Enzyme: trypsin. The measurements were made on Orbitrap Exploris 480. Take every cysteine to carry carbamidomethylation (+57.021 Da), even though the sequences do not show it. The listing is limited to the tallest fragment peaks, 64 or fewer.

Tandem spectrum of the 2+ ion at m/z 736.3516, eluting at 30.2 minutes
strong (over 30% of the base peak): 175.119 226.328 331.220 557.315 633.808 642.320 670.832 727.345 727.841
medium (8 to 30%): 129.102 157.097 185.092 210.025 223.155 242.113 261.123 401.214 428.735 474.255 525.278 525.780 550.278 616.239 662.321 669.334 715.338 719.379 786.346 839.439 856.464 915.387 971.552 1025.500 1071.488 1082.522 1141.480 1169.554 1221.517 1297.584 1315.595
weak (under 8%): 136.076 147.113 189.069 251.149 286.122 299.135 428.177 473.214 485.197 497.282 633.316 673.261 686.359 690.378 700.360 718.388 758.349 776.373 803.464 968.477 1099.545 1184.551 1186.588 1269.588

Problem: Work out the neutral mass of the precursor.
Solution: It comes to 1470.689 Da, via (m/z − 1.00728) × 2.

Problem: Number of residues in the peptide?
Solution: The peptide is 14 residues long.

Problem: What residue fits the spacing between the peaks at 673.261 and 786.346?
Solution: A residue mass of 113.084, that of leucine or isoleucine (L/I), matches the observed gap of 113.085.

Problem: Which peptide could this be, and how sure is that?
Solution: MGPSGGEGIEPERR - 0.99

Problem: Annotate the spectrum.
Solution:
  157.097 int. PS-CO
  175.119 y1
  185.092 int. PS
  189.069 b2
  242.113 int. GPS
  286.122 b3
  299.135 int. GPSG
  331.220 y2
  428.177 int. PSGGE
  428.735 y7^2
  485.197 int. PSGGEG
  550.278 y10^2
  557.315 y4
  616.239 b7
  633.316 y12-H2O^2
  633.808 y12-NH3^2
  642.320 y12^2
  662.321 y13-NH3^2
  669.334 y5-NH3
  670.832 y13^2
  673.261 b8
  686.359 y5
  727.345 precursor-H2O^2
  727.841 precursor-NH3^2
  758.349 a9
  786.346 b9
  839.439 y7-NH3
  856.464 y7
  915.387 b10
  968.477 y8-NH3
  1025.500 y9-NH3
  1082.522 y10-NH3
  1099.545 y10
  1141.480 b12
  1169.554 y11-NH3
  1186.588 y11
  1269.588 a13
  1297.584 b13

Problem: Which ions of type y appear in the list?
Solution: y1, y2, y4, y5, y7, y10, y11, y12 and y13.

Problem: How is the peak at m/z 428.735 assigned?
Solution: m/z 428.735 is labelled y7^2, which refers to the last 7 residues (GIEPERR), charge 2+.